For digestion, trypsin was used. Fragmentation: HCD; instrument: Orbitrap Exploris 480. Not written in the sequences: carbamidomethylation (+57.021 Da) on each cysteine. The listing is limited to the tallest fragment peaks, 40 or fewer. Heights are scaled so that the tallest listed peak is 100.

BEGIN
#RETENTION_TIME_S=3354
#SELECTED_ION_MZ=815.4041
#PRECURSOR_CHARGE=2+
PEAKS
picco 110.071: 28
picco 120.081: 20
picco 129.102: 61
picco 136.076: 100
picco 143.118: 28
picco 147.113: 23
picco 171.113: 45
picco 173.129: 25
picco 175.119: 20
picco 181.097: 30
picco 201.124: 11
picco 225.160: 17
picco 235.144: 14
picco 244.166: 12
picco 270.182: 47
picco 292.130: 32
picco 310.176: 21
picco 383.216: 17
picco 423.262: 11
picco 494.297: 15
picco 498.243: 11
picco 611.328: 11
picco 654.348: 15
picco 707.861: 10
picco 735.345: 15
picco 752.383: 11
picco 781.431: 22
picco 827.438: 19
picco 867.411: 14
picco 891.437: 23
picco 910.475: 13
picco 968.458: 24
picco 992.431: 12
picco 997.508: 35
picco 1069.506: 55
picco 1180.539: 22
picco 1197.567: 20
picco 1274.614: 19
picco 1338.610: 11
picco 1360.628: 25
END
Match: GLVYQTTDEEALYK (prob. 99%)
Molecular formula: C73H112N16O26 | Calculated mass: 1628.7934 Da | Mass error: +0.2 ppm | Intensity explained: 58% | Bond coverage: 11 of 13 | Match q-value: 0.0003
Ions assigned:
129.102 y1-H2O+
136.076 imm(Y)
143.118 a2+
147.113 y1+
171.113 b2+
270.182 b3+
292.130 internal-YQ
310.176 y2+
423.262 y3+
494.297 y4+
752.383 y6+
867.411 y7+
968.458 y8+
1069.506 y9+
1180.539 y10-NH3+
1197.567 y10+
1360.628 y11+
Another precursor seems to contribute: KQDFEESGAEESLSEGLIDHAR (3+, m/z 816.38): y1+ 175.119, y3+ 383.216, y4+ 498.243, y5+ 611.328, y7+ 781.431, y8+ 910.475, b9+ 992.431, y9+ 997.508